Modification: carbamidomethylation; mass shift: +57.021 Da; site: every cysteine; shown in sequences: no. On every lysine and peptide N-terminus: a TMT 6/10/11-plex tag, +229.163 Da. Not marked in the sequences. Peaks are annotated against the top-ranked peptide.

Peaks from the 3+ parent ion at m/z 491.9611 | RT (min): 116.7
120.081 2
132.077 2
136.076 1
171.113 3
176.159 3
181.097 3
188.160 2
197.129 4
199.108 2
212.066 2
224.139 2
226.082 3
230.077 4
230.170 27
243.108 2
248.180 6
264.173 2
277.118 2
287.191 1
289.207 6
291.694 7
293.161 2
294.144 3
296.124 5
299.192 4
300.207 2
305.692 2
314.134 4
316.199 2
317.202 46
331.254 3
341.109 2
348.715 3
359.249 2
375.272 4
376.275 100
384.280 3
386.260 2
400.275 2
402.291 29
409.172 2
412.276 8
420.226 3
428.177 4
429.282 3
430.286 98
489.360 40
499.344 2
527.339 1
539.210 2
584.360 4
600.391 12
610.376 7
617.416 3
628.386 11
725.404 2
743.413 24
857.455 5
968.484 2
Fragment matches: 376.275 -> y(1) | 489.360 -> y(2) | 617.416 -> y(3) | 317.202 -> b(1) | 430.286 -> b(2) | 527.339 -> b(3) | 628.386 -> b(4) | 743.413 -> b(5) | 857.455 -> b(6) | 359.249 -> y(1)-NH3 | 600.391 -> y(3)-NH3 | 412.276 -> b(2)-H2O | 610.376 -> b(4)-H2O | 725.404 -> b(5)-H2O | 968.484 -> b(7)-NH3 | 289.207 -> a(1) | 402.291 -> a(2) | 499.344 -> a(3) | 171.113 -> internal PT-CO | 181.097 -> internal PT-H2O | 199.108 -> internal PT | 230.077 -> internal DN | 243.108 -> internal NQ | 296.124 -> internal PTD-H2O | 314.134 -> internal PTD | 428.177 -> internal PTDN | 230.170 -> intact tag
Match: SIPTDNQIK 99%
PTMs: only the fixed ones
Precursor error: +0.7 ppm
Matched intensity: 84%
Backbone bonds with an ion: 8 of 8
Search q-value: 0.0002
Source protein: NAD(P)H dehydrogenase [quinone] 1 (NQO1, P15559)
Neutral mass: 1472.861 Da

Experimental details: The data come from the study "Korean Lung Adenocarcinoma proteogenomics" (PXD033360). The sample was taken from Homo sapiens. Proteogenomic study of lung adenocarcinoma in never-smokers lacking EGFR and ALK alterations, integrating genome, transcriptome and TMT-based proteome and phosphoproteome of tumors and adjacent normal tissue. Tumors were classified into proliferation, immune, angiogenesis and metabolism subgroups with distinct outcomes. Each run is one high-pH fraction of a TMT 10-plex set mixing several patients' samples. Enzyme: trypsin. Instrument: Q Exactive, HCD.